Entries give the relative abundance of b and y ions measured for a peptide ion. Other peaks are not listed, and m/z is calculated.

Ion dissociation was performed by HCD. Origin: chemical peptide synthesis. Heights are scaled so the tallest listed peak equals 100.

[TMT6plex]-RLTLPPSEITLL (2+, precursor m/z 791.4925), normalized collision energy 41
(562.34 100) (b8++)
(1123.67 30) (b8)
(713.49 19) (b4)
(497.82 18) (b7++)
(454.30 15) (b6++)
(618.88 15) (b9++)
(245.19 9) (y2)
(386.27 7) (b1)
(600.40 7) (b3)
(994.62 4) (b7)
(869.50 3) (y8)
(132.10 2) (y1)
(499.36 2) (b2)
(1337.80 2) (b10)
(810.54 1) (b5)

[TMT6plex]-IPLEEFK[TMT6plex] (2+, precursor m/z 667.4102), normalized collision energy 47
(343.25 100) (b1)
(376.28 71) (y1)
(523.34 64) (y2)
(991.57 32) (y6)
(652.39 30) (y3)
(781.43 25) (y4)
(894.51 12) (y5)
(440.31 9) (b2)
(553.39 5) (b3)
(682.43 5) (b4)
(811.48 3) (b5)

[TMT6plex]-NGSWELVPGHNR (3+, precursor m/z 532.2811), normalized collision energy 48
(580.30 100) (y5)
(488.27 93) (b3)
(803.39 81) (b5)
(674.35 59) (b4)
(483.24 37) (y4)
(175.12 32) (y1)
(401.23 26) (b2)
(344.21 23) (b1)
(289.16 13) (y2)
(426.22 12) (y3)
(290.65 11) (y5++)
(213.61 8) (y3++)
(679.36 7) (y6)
(916.47 5) (b6)
(242.12 4) (y4++)
(792.45 3) (y7)

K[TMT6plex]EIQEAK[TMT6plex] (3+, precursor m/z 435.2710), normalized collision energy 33
(487.31 100) (b2)
(447.31 49) (y2)
(576.36 45) (y3)
(376.28 37) (y1)
(600.39 34) (b3)
(704.41 7) (y4)
(224.16 4) (y2++)
(728.45 4) (b4)
(429.25 3) (b5++)
(364.73 2) (b4++)

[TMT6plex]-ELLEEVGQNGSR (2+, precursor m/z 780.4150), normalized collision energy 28
(359.21 100) (b1)
(472.30 71) (b2)
(843.47 71) (b5)
(717.36 65) (y7)
(585.38 55) (b3)
(714.42 54) (b4)
(846.41 43) (y8)
(1201.62 40) (y11)
(975.45 39) (y9)
(942.53 38) (b6)
(1088.53 36) (y10)
(618.30 32) (y6)
(175.12 29) (y1)
(999.56 12) (b7)
(1127.61 12) (b8)
(319.17 11) (y3)
(433.22 9) (y4)
(1241.66 8) (b9)
(1385.71 8) (b11)
(262.15 4) (y2)
(561.27 4) (y5)
(1298.68 3) (b10)

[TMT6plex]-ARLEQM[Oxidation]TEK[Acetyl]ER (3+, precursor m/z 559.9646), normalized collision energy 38
(538.29 100) (b7++)
(603.31 87) (y4)
(175.12 77) (y1)
(704.36 55) (y5)
(350.22 53) (b4++)
(474.27 48) (y3)
(602.81 27) (b8++)
(414.25 21) (b5++)
(752.39 17) (b10++)
(229.16 14) (b2++)
(687.87 14) (b9++)
(304.16 11) (y2)
(487.77 9) (b6++)
(699.44 8) (b4)
(851.39 7) (y6)
(352.68 6) (y5++)
(301.21 4) (b1)
(979.45 4) (y7)
(457.31 3) (b2)
(1204.62 3) (b8)

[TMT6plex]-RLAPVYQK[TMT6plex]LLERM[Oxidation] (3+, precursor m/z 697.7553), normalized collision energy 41
(885.56 100) (b11++)
(386.27 97) (b1)
(764.49 67) (b9++)
(707.95 58) (b8++)
(529.32 41) (b7++)
(334.23 35) (b4++)
(821.03 31) (b10++)
(570.39 27) (b3)
(383.76 25) (b5++)
(465.29 25) (b6++)
(766.51 25) (b5)
(929.58 21) (b6)
(1057.64 20) (b7)
(499.36 17) (b2)
(322.15 13) (y2)
(193.64 11) (b1++)
(285.70 10) (b3++)
(166.05 7) (y1)

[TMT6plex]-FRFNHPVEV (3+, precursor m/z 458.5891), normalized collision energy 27
(466.26 100) (b5++)
(564.32 76) (b7++)
(628.84 50) (b8++)
(514.79 26) (b6++)
(118.09 13) (y1)
(247.13 6) (y2)
(443.25 6) (y4)
(931.51 4) (b5)
(397.73 3) (b4++)
(794.45 2) (b4)

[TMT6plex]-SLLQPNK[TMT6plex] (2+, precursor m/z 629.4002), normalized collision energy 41
(587.37 100) (y3)
(430.29 51) (b2)
(543.37 50) (b3)
(671.43 46) (b4)
(317.20 40) (b1)
(376.28 28) (y1)
(490.32 10) (y2)
(715.43 9) (y4)
(828.51 8) (y5)
(941.60 4) (y6)
(882.52 2) (b6)

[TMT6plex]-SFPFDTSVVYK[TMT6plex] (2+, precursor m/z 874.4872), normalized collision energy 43
(317.20 100) (b1)
(464.27 56) (b2)
(539.34 47) (y2)
(376.28 44) (y1)
(823.42 33) (b5)
(638.41 27) (y3)
(1011.50 14) (b7)
(925.56 10) (y6)
(737.48 7) (y4)
(708.39 6) (b4)
(924.47 6) (b6)
(1110.57 5) (b8)
(824.51 4) (y5)
(1284.70 4) (y9)
(561.32 3) (b3)
(1040.58 3) (y7)
(1209.64 3) (b9)
(1187.65 2) (y8)
(1372.70 1) (b10)

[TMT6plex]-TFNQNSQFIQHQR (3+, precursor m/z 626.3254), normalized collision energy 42
(592.33 100) (b3)
(478.29 92) (b2)
(331.22 88) (b1)
(568.30 60) (y4)
(828.45 52) (y6)
(720.39 51) (b4)
(175.12 50) (y1)
(681.38 50) (y5)
(440.24 48) (y3)
(303.18 36) (y2)
(834.43 19) (b5)
(921.46 14) (b6)
(956.51 13) (y7)
(220.62 11) (y3++)
(1043.54 11) (y8)
(1049.52 8) (b7)
(1157.58 4) (y9)
(341.19 2) (y5++)